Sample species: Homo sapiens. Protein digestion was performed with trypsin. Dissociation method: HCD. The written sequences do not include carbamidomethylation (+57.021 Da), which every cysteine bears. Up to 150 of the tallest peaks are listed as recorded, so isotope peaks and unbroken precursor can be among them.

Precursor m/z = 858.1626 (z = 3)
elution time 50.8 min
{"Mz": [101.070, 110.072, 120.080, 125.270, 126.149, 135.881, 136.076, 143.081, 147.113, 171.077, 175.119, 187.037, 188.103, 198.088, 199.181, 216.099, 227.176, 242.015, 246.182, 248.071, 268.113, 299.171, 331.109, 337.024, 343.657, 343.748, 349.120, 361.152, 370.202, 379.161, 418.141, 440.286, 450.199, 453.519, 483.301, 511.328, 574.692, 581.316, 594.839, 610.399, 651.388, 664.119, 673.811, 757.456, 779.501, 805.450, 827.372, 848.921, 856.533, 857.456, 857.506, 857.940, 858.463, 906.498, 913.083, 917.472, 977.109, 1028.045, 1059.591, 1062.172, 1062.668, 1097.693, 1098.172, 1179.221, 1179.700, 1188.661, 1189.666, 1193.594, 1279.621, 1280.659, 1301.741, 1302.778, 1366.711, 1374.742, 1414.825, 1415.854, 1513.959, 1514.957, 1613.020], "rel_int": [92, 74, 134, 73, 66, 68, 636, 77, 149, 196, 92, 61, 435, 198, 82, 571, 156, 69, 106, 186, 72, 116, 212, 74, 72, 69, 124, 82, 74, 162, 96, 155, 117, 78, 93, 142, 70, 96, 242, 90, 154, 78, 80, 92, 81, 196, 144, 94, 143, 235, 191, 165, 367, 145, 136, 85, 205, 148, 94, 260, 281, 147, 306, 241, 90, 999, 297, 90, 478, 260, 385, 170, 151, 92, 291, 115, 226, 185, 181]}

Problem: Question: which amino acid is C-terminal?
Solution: It is lysine (K).

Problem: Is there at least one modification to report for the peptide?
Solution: No, nothing to report.

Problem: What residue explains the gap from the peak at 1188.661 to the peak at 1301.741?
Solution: The distance between the peaks is 113.080, which fits the residue mass of leucine or isoleucine (L/I), 113.084.

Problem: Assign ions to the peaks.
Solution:
147.113	y_1
246.182	y_2
805.450	y_7
906.498	y_8
1188.661	y_11
594.839	y_11++
1301.741	y_12
651.388	y_12++
1414.825	y_13
757.456	y_14++
856.533	y_16++
913.083	y_17++
977.109	y_18++
1179.221	y_22++
216.099	b_2
379.161	b_3
450.199	b_4
1059.591	b_10
198.088	b_2-H2O
361.152	b_3-H2O
188.103	a_2
199.181	internal IL-CO
227.176	internal IL
299.171	internal GLQ
440.286	internal QLVV
101.070	imm(Q)
136.076	imm(Y)
1189.666	y_11 isotope

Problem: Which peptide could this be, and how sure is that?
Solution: NTYAGLQLVVVILPGKTPVYAEVK
Estimated confidence: 99%

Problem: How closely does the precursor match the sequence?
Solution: Theoretical m/z = 858.1631, thus error = -0.6 ppm.

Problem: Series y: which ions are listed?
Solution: y1, y2, y7, y8, y11, y12, y13, y14, y16, y17, y18 and y22.